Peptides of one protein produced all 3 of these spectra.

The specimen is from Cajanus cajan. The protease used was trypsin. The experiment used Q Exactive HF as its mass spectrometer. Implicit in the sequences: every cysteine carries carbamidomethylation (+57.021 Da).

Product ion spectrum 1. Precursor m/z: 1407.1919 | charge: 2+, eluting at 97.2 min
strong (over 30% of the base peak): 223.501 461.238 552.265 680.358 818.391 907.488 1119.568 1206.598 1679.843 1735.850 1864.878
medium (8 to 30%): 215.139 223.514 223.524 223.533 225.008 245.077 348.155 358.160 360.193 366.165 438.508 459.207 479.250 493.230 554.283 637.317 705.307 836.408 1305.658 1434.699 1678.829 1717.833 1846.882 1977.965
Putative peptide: LTYTLDEIEGPFEVSPDGAVKFEEK (confident)
Fragment matches:
  215.139 b2
  245.077 internal DE
  348.155 internal TYT-H2O
  358.160 internal LDE
  360.193 b3-H2O
  366.165 internal TYT
  459.207 internal TLDE
  461.238 b4-H2O
  479.250 b4
  493.230 internal YTLD
  552.265 y4
  680.358 y5
  818.391 b7-H2O
  836.408 b7
  907.488 y8
  1119.568 y10
  1206.598 y11
  1305.658 y12
  1434.699 y13
  1678.829 y15
  1679.843 y15 13C
  1717.833 y16-H2O
  1735.850 y16
  1846.882 y17-H2O
  1864.878 y17
  1977.965 y18

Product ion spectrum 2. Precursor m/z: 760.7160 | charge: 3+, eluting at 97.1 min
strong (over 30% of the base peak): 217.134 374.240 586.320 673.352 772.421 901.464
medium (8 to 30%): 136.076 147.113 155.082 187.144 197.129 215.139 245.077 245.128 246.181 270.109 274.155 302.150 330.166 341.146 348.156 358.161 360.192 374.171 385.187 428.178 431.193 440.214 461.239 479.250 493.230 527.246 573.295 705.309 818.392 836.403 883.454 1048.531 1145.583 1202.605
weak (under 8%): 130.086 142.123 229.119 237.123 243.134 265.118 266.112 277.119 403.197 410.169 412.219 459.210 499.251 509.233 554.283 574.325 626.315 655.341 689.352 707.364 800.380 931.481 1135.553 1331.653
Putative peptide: LTYTLDEIEGPFEVSPDGAVK (confident)
Fragment matches:
  130.086 y1-NH3
  136.076 immonium Y
  147.113 y1
  155.082 internal GP
  187.144 a2
  197.129 b2-H2O
  215.139 b2
  217.134 internal PF-CO
  229.119 internal LD
  237.123 internal TY-CO
  243.134 internal EI
  245.077 internal DE
  245.128 internal PF
  246.181 y2
  265.118 internal TY
  270.109 internal PDG
  277.119 internal FE
  302.150 internal GPF
  330.166 internal TLD
  341.146 internal PDGA
  358.161 internal LDE
  360.192 b3-H2O
  374.171 internal PFE
  374.240 y4
  431.193 internal EGPF
  440.214 internal PDGAV
  459.210 internal TLDE
  461.239 b4-H2O
  479.250 b4
  493.230 internal YTLD
  573.295 y11++
  574.325 b5-H2O
  586.320 y6
  655.341 y7-H2O
  673.352 y7
  689.352 b6-H2O
  707.364 b6
  772.421 y8
  818.392 b7-H2O
  836.403 b7
  883.454 y9-H2O
  901.464 y9
  931.481 b8-H2O
  1048.531 y10
  1135.553 b10
  1145.583 y11
  1202.605 y12
  1331.653 y13

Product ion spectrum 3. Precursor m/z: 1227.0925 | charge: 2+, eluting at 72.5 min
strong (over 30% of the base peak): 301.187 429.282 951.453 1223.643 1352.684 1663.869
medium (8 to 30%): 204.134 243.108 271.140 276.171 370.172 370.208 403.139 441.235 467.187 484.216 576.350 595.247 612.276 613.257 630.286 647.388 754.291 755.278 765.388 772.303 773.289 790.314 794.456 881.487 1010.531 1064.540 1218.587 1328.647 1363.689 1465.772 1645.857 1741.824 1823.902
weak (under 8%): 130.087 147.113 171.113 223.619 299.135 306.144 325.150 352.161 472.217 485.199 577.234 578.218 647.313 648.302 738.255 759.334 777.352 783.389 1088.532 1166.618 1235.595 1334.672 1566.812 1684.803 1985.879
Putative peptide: GTGTANQCPTIEGGVESFAFKPGK (confident)
Fragment matches:
  130.087 y1-NH3
  147.113 y1
  204.134 y2
  243.108 internal NQ
  276.171 internal FK
  299.135 b4-H2O
  301.187 y3
  306.144 internal SFA
  370.172 b5-H2O
  403.139 internal NQC
  429.282 y4
  441.235 internal PTIE
  484.216 b6-H2O
  485.199 b6-NH3
  576.350 y5
  612.276 b7-H2O
  613.257 b7-NH3
  630.286 b7
  647.388 y6
  772.303 b8-H2O
  773.289 b8-NH3
  790.314 b8
  794.456 y7
  881.487 y8
  1010.531 y9
  1166.618 y11
  1218.587 parent-NH3++
  1223.643 y12
  1334.672 y13-H2O
  1352.684 y13
  1465.772 y14
  1566.812 y15
  1645.857 y16-H2O
  1663.869 y16
  1823.902 y17

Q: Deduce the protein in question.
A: Oxygen-evolving enhancer protein 1, chloroplastic (KK1_012998, A0A151TI42).

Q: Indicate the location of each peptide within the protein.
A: GTGTANQCPTIEGGVESFAFKPGK (103-126), LTYTLDEIEGPFEVSPDGAVK (163-183), LTYTLDEIEGPFEVSPDGAVKFEEK (163-187).

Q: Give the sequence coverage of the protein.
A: 18% of the protein: 49 of 269 residues.